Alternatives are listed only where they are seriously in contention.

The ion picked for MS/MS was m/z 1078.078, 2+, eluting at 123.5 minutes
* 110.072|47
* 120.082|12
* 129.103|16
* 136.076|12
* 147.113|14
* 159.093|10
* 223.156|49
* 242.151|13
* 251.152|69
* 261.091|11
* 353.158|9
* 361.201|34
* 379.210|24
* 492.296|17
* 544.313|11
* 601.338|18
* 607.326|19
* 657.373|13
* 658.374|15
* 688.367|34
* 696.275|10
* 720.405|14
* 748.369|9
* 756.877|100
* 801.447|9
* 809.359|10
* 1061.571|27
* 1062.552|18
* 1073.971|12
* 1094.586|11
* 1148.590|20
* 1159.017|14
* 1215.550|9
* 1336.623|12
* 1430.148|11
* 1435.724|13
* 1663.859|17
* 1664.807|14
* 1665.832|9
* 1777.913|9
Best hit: HLQIDLSSLSPYISGPNSVK
ID confidence: secure, 99%
Modifications: none
Intensity explained: 61%
Bonds covered: 12 of 19
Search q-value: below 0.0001
Measured neutral mass: 2154.141 Da
Marked peaks: {"251.152": "b2", "223.156": "a2", "110.072": "imm H", "688.367": "y7", "361.201": "b3-H2O", "1061.571": "y10", "379.210": "b3", "1148.590": "y11", "607.326": "b5", "601.338": "y6", "492.296": "b4", "1663.859": "y16", "129.103": "y1-H2O", "720.405": "b6", "147.113": "y1", "242.151": "int LQ", "1435.724": "y14", "136.076": "imm Y", "544.313": "y5", "1094.586": "b10", "801.447": "y8"}

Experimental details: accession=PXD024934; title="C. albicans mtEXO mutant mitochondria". This sample is of Candida albicans origin. Experimental condition: material: isolated mitochondria; extract: FASP trypsin digest. For digestion, trypsin was used. The mass spectrometer used was LTQ Orbitrap Elite, with HCD as the fragmentation method.